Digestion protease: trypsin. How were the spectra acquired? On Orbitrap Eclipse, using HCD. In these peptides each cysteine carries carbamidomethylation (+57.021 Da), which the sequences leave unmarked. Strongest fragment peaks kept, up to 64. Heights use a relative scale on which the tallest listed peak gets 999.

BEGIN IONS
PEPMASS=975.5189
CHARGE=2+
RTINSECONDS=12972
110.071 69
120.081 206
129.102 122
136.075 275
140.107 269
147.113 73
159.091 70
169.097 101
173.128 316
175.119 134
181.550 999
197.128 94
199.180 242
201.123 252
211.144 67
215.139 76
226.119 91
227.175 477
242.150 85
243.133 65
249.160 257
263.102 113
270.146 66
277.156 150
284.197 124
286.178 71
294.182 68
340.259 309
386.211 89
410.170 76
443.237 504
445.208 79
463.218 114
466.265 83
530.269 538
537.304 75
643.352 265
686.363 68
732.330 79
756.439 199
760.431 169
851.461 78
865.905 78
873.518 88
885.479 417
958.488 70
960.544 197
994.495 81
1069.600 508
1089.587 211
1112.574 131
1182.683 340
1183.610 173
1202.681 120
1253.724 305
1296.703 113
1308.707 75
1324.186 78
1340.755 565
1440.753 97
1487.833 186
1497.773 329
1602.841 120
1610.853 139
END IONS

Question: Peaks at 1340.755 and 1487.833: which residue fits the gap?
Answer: Observed 147.078, residue mass 147.068, matched to phenylalanine (F).

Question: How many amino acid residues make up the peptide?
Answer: 17 residues long.

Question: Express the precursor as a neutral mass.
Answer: It is 1949.023 Da, since (m/z − 1.00728) × 2 gives that value.

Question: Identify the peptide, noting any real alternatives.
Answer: {"SIFDFSALK[Propionyl]ELLSGPNR": "good, 90%"}

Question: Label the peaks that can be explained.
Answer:
120.081  imm F
173.128  a2
175.119  y1
199.180  int(LL-CO)
201.123  b2
215.139  int(EL-CO)
227.175  int(LL)
243.133  int(EL)
263.102  int(FD)
386.211  y3
410.170  int(FDF)
443.237  y4
445.208  b4-H2O
463.218  b4
530.269  y5
643.352  y6
756.439  y7
885.479  y8
1069.600  y9
1182.683  y10
1253.724  y11
1340.755  y12
1487.833  y13
1602.841  y14

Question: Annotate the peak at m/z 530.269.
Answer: Assignment for m/z 530.269: y5, i.e. the last 5 residues (SGPNR), charge 1+.

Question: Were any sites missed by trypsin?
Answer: Count: 0.

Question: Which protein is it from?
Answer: Phosphoglucomutase-1 (PGM1, P36871, Homo sapiens), residues 201 to 217.

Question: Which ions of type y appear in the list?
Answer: y1, y3, y4, y5, y6, y7, y8, y9, y10, y11, y12, y13 and y14.